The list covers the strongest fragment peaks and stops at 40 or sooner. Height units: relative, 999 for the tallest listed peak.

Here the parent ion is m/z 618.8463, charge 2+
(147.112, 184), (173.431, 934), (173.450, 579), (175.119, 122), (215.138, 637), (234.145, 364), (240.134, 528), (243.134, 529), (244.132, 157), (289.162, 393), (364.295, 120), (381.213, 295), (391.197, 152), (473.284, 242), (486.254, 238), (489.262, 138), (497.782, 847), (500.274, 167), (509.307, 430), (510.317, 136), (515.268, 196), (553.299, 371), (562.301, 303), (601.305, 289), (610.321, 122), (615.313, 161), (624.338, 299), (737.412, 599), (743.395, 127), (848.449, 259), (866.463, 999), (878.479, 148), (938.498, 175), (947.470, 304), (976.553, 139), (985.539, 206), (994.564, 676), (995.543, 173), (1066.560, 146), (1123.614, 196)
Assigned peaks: 147.112 -> y1 +K | 234.145 -> y2 +S | 381.213 -> y3 +F | 509.307 -> y4 +K | 624.338 -> y5 +D | 737.412 -> y6 +I | 866.463 -> y7 +E | 994.564 -> y8 +K | 497.782 -> y8(2+) | 1123.614 -> y9 +E | 562.301 -> y9(2+) | 243.134 -> b2 +IE | 500.274 -> b4 +KE | 848.449 -> y7-H2O | 976.553 -> y8-H2O | 489.262 -> y8-NH3(2+) | 553.299 -> y9-H2O(2+) | 985.539 -> b8-H2O | 215.138 -> a2 | 610.321 -> prec-NH3(2+) | 391.197 -> int DKF | 486.254 -> int KEID
Leading candidate: IEKEIDKFSK [0.99]
Monoisotopic mass: 1235.6762 Da; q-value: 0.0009; Organism: Clostridioides difficile; Order not fixed by the main ion series: none

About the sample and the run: Origin (species): Clostridioides difficile 630. The sample: strain: 630; material: cell lysate; extract: RNA-bait pull-down eluate (streptavidin beads). Protein digestion was performed with trypsin. Peptides were fragmented with HCD and the spectra were recorded on Orbitrap Fusion.